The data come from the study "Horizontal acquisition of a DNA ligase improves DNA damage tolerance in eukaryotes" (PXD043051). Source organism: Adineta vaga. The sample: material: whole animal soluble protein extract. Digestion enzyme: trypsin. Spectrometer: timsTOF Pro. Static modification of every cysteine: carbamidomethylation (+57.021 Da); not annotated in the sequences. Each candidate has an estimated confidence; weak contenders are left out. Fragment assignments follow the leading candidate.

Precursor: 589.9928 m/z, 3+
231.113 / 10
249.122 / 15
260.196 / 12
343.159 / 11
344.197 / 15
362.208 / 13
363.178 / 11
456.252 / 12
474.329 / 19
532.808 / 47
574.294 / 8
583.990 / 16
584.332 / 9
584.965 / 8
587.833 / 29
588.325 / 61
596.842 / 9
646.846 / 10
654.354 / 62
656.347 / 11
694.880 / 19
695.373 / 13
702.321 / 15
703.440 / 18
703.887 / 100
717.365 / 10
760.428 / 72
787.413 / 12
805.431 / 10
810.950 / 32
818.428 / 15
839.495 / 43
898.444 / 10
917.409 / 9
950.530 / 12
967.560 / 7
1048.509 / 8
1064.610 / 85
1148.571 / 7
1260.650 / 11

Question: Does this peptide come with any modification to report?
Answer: No, there is none to report.

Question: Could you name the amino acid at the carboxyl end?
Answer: It is lysine (K).

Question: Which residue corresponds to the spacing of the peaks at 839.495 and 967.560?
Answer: The residue mass of glutamine (Q) is 128.059, which matches the gap of 128.065.

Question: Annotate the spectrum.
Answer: {"y_12²⁺": 703.887, "y_9": 1064.610, "y_13²⁺": 760.428, "y_11²⁺": 654.354, "y_10-NH3²⁺": 588.325, "y_9²⁺": 532.808, "y_7": 839.495, "y_14²⁺": 810.950, "y_10-H2O²⁺": 587.833, "y_12-H2O²⁺": 694.880, "y_4": 474.329, "prec-H2O³⁺": 583.990, "b_2": 249.122, "b_3-H2O": 344.197, "y_12-NH3²⁺": 695.373, "b_3": 362.208, "y_2": 260.196, "y_8-NH3": 950.530, "internal-PQH": 363.178, "internal-VDQ": 343.159, "b_2-H2O": 231.113, "y_10²⁺": 596.842, "b_9-H2O": 1048.509, "y_8": 967.560}

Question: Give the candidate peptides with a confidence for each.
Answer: {"FTIVDQPQHIDTILK": "99%"}

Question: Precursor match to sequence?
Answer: From the calculated m/z, 589.9928, an error of -0.1 ppm follows.